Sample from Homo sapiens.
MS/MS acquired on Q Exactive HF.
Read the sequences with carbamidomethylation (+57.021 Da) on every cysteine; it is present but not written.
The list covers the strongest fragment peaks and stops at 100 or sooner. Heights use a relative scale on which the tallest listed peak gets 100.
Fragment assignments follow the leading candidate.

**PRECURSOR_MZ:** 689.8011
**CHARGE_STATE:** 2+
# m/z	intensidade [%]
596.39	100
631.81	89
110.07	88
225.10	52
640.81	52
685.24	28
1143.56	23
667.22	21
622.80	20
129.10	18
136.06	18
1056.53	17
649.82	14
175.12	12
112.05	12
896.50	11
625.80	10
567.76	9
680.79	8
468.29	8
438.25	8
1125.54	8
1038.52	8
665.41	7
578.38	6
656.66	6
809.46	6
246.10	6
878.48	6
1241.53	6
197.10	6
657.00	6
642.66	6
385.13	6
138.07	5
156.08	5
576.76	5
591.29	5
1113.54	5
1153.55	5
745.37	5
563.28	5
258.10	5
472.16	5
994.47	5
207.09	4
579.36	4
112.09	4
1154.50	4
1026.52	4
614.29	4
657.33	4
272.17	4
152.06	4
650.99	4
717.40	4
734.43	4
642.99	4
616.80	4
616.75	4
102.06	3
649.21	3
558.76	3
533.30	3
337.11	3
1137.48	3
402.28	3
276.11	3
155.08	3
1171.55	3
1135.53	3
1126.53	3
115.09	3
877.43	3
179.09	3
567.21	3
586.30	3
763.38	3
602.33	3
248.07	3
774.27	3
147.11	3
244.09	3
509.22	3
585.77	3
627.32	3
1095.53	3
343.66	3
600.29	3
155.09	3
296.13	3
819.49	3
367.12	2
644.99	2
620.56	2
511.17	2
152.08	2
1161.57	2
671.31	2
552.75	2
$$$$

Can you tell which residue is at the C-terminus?
K = lysine.

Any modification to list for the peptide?
Yes. Modification list: phosphorylation on S7.

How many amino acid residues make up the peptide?
12 amino acid residues.

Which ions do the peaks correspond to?
147.11 -> y1 | 402.28 -> y3 | 596.39 -> y5 | 763.38 -> y6 | 994.47 -> y9 | 1154.50 -> y10 | 1241.53 -> y11 | 225.10 -> b2 | 385.13 -> b3 | 472.16 -> b4 | 567.21 -> b10^2+ | 616.75 -> b11^2+ | 129.10 -> y1-18 | 579.36 -> y5-17 | 665.41 -> y6-98 | 745.37 -> y6-18 | 809.46 -> y8-98 | 896.50 -> y9-98 | 1056.53 -> y10-98 | 1137.48 -> y10-17 | 1143.56 -> y11-98 | 207.09 -> b2-18 | 367.12 -> b3-18 | 511.17 -> b5-18 | 685.24 -> b7-98 | 567.76 -> b11-98^2+ | 197.10 -> a2 | 640.81 -> prec-98^2+ | 680.79 -> prec-18^2+ | 248.07 -> internal SC | 110.07 -> immonium H | 112.09 -> immonium R-17

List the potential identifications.
  HSCSGSS(ph)PPRVK, probability 99%

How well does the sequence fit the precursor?
theoretical_mz=689.8003; error=+1.2 ppm.

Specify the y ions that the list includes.
y1, y3, y5, y6, y9, y10 and y11.

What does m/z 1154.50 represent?
Peak m/z 1154.50 -> y10: the last 10 residues (CSGSSPPRVK), charge 1+.

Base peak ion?
The ion y5 accounts for m/z 596.39: the last 5 residues (PPRVK), charge 1+.